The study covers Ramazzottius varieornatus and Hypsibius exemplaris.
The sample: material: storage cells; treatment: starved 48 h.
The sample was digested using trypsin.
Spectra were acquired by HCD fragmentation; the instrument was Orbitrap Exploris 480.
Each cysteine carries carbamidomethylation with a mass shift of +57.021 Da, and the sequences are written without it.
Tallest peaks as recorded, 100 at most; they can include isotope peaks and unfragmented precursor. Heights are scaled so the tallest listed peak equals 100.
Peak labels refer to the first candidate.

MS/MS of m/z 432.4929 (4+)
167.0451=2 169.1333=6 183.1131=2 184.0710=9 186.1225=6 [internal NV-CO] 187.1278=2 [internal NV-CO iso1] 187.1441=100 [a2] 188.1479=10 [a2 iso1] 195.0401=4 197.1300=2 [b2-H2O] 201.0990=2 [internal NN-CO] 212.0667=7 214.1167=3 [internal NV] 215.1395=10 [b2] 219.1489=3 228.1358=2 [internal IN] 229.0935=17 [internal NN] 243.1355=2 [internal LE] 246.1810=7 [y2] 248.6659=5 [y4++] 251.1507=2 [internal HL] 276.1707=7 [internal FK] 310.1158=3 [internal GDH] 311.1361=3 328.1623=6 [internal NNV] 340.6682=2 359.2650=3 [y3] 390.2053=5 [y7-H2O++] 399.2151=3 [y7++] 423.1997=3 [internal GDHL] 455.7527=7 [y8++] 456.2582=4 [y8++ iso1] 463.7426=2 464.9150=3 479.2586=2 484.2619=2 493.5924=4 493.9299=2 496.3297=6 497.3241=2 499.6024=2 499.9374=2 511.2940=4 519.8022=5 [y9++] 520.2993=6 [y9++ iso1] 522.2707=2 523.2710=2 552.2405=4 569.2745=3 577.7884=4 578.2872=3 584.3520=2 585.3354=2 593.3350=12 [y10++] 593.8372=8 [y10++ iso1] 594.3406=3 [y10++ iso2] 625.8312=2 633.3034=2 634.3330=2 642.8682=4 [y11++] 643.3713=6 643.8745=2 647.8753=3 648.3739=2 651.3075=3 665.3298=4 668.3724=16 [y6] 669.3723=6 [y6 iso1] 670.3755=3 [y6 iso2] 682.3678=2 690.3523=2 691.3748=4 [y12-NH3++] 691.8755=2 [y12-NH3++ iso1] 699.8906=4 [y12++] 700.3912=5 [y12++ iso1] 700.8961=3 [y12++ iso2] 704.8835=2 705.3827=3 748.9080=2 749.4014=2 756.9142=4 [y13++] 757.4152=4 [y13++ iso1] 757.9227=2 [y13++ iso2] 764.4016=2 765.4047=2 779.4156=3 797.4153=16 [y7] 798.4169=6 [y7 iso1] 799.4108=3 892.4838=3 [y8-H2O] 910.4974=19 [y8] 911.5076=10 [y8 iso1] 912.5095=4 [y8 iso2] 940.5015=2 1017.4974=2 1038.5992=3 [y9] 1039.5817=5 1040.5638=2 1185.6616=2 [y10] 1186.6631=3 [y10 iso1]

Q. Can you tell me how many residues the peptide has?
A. The peptide is 15 residues long.

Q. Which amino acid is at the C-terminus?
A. The residue is lysine (K).

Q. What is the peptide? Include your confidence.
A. TINNVFKLEGDHLVK
Assignment confidence: 0.99

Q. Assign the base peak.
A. Ion a2 is the peak at m/z 187.1441: the first 2 residues (TI), charge 1+, minus CO.